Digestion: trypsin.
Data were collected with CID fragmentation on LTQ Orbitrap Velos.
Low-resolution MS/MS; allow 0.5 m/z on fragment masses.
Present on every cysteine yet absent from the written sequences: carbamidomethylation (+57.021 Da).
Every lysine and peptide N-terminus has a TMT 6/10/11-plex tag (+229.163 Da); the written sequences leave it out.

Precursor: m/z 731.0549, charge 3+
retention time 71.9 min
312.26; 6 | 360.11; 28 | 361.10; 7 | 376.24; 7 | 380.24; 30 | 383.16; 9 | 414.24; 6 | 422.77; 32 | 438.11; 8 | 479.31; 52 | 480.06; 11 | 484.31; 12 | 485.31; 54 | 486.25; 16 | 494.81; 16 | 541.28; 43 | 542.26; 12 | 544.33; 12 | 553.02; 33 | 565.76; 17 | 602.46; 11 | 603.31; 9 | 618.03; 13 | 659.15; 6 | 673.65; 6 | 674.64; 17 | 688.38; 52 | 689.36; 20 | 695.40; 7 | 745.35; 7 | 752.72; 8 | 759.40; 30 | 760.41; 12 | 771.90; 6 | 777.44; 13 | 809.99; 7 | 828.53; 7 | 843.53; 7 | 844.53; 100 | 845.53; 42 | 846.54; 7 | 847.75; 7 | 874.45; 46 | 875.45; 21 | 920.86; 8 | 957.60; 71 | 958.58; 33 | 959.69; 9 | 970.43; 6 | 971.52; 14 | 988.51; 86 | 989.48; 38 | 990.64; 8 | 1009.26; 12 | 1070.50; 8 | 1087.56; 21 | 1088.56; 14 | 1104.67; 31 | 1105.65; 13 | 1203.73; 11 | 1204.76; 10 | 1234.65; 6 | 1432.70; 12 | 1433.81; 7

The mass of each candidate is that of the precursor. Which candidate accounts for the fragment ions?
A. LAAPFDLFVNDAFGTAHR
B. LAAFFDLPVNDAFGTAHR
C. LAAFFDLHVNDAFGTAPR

A, sequence LAAPFDLFVNDAFGTAHR. In terms of matched b and y ions, the counts are 24 for A, 19 for B and 6 for C.

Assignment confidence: 99%
Annotated peaks: 312.26 -> y2+; 380.24 -> y7++; 383.16 -> y3+; 414.24 -> b2+; 422.77 -> b6++; 479.31 -> b7++; 484.31 -> y4+; 485.31 -> b3+; 486.25 -> b3+ iso1; 494.81 -> y9++; 541.28 -> y5+; 542.26 -> y5+ iso1; 544.33 -> y10++; 553.02 -> b8++; 602.46 -> b9++; 618.03 -> y11++; 674.64 -> y12++; 688.38 -> y6+; 689.36 -> y6+ iso1; 752.72 -> b12++; 759.40 -> y7+; 760.41 -> y7+ iso1; 844.53 -> b6+; 845.53 -> b6+ iso1; 874.45 -> y8+; 875.45 -> y8+ iso1; 957.60 -> b7+; 958.58 -> b7+ iso1; 970.43 -> y9-H2O+; 988.51 -> y9+; 989.48 -> y9+ iso1; 1009.26 -> b17++; 1070.50 -> y10-NH3+; 1087.56 -> y10+; 1088.56 -> y10+ iso1; 1104.67 -> b8+; 1105.65 -> b8+ iso1; 1203.73 -> b9+; 1204.76 -> b9+ iso1; 1234.65 -> y11+; 1432.70 -> b11+; 1433.81 -> b11+ iso1